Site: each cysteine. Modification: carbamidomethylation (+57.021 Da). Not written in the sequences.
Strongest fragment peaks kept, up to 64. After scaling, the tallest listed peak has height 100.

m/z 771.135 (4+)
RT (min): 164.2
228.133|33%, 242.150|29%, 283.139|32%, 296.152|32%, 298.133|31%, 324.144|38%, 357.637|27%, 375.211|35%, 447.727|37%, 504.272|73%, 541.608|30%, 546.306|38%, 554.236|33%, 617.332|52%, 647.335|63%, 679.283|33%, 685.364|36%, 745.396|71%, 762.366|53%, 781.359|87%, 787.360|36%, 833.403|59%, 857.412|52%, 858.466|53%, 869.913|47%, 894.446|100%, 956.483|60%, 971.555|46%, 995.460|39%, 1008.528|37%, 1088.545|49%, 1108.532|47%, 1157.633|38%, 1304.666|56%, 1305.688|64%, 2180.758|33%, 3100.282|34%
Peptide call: FAIESFADNLVPVM(+15.99)DSLQAALADGTGDLGK
P(correct): 0.60
Annotated peaks:
y7	647.335
y8	762.366
y9	833.403
b9	995.460
y12	1088.545
b10	1108.532
b12	1304.666

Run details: Sample: Cupriavidus metallidurans CH34. Recorded for this sample: medium: Tris-buffered mineral salt medium with sodium gluconate. Proteins were subjected to digestion with trypsin. The measurements used Orbitrap Exploris 480 as the mass spectrometer and HCD for fragmentation.